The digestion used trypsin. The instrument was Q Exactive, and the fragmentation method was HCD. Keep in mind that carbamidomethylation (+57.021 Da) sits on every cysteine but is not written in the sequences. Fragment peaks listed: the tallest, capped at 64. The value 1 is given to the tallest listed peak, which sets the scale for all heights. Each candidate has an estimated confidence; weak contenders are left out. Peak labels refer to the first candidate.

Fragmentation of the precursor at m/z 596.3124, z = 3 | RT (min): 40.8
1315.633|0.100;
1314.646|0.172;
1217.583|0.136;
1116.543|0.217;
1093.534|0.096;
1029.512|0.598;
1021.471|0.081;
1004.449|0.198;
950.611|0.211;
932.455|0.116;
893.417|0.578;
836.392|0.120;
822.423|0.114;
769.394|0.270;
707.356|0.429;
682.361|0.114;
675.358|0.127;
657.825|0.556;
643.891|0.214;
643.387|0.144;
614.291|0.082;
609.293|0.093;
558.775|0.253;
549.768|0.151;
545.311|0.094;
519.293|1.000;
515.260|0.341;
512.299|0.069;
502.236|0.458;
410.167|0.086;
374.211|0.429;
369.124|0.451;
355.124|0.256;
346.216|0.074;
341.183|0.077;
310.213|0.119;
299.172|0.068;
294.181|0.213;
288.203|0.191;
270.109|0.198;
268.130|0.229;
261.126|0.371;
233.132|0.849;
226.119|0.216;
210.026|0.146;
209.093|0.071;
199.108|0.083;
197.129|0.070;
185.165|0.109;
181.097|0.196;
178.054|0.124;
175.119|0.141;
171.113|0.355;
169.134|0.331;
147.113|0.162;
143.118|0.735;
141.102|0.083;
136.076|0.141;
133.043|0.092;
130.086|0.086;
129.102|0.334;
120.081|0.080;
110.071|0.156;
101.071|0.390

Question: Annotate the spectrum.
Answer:
y1+ +R: 175.12
y2+ +L: 288.20
y5+ +HQE: 682.36
y6+ +S: 769.39
y7+ +Y: 932.46
y8+ +P: 1029.51
y8++: 515.26
y9+ +S: 1116.54
y9++: 558.78
y10+ +T: 1217.58
y10++: 609.29
y11+ +P: 1314.65
y11++: 657.83
y12++ +V: 707.36
b2+ +M[Oxidation]I: 261.13
b3+ +I: 374.21
y9-H2O++: 549.77
b2-CH4SO+: 197.13
b3-CH4SO+: 310.21
a2+: 233.13
a3+: 346.22
imm Q: 101.07
imm H: 110.07
imm Y: 136.08

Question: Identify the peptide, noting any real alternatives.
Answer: M[Oxidation]IIVPTSPYSHQELR
Certainty: 99%

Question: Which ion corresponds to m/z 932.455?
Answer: The identity of the m/z 932.455 peak is y7+: the last 7 residues (YSHQELR), charge 1+.

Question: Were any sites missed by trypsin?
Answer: None were missed.

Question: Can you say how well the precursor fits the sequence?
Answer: Calculated m/z: 596.3101; error: +3.9 ppm.